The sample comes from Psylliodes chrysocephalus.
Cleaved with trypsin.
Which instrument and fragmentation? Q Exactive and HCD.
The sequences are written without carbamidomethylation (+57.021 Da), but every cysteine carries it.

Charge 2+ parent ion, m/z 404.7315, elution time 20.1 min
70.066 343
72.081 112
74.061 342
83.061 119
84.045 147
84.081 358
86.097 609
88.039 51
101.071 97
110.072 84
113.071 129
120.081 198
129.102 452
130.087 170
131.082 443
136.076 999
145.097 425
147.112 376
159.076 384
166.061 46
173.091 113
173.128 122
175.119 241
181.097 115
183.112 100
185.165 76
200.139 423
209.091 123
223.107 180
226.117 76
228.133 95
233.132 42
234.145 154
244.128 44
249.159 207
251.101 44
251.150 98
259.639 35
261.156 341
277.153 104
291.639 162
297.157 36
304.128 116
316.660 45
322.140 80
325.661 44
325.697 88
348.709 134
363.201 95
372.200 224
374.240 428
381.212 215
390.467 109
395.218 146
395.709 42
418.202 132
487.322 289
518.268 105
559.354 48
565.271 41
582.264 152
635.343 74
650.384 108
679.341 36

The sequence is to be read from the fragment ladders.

The precursor at m/z 404.7315 with charge 2+ has a neutral mass of 807.448 Da.

y ions: C-terminus first, starting mass water plus a proton (19.018):
y1 147.112: +128.094 = K
y2 261.156: +114.044 = N
y3 374.240: +113.084 = L/I
y4 487.322: +113.082 = L/I
y5 650.384: +163.062 = Y
Intact peptide (MH+) less the final y ion: 158.07 = maybe A + S, or G + T; order not shown

b ladder, starting at 1.007 for a proton, read from the N-terminus:
b2 159.076: +158.069 = maybe A + S, or G + T; order not shown
b3 322.140: +163.064 = Y

The steps fix <gap 158.069>YLLNK, where a mass stands for residues that they leave open. Any L could be I.

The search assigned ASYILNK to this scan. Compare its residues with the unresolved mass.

AS weighs 158.069, for the gap of 158.069.
The whole peptide comes to 807.449 Da, against 807.448 measured.

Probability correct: 98%
Fragment matches:
84.08 → Imm-K-NH3
86.10 → Imm-L/I
129.10 → y1-H2O
130.09 → y1-NH3
131.08 → a2
136.08 → Imm-Y
147.11 → y1
159.08 → b2
244.13 → y2-NH3
261.16 → y2
304.13 → b3-H2O
322.14 → b3
325.70 → y5^2
374.24 → y3
487.32 → y4
650.38 → y5